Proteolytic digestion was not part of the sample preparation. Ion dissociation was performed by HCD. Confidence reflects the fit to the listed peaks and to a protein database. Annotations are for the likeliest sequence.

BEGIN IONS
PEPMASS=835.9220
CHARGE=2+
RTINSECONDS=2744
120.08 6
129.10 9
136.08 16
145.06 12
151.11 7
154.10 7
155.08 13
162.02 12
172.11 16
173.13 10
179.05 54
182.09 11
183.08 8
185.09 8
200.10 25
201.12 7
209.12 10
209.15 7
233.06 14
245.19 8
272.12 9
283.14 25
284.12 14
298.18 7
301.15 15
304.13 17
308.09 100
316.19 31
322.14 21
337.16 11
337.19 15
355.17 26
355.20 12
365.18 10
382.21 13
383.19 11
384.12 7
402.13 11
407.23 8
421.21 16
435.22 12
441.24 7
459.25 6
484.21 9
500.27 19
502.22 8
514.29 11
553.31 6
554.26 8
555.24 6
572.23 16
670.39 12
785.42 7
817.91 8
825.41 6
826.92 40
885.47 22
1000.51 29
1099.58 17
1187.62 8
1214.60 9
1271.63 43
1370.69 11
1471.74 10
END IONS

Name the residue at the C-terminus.
Aspartate, D.

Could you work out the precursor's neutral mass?
The value is 1669.829 Da, the product of (m/z − 1.00728) and 2.

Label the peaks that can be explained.
514.29 (y5), 670.39 (y6), 785.42 (y7), 1000.51 (y9), 1099.58 (y10), 1214.60 (y11), 1271.63 (y12), 1370.69 (y13), 1471.74 (y14), 200.10 (b2), 301.15 (b3), 435.22 (y8-NH3²⁺), 182.09 (b2-H2O), 183.08 (b2-NH3), 283.14 (b3-H2O), 284.12 (b3-NH3), 382.21 (b4-H2O), 383.19 (b4-NH3), 554.26 (b6-H2O), 555.24 (b6-NH3), 172.11 (a2), 826.92 (prec-H2O²⁺), 272.12 (internal VGD)

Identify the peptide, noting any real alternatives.
QATVGDVNTDRPGLLD
Certainty: near certain, 99%

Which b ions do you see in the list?
b2 and b3.

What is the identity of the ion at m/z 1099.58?
The ion at m/z 1099.58 is y10, corresponding to the last 10 residues (VNTDRPGLLD), charge 1+.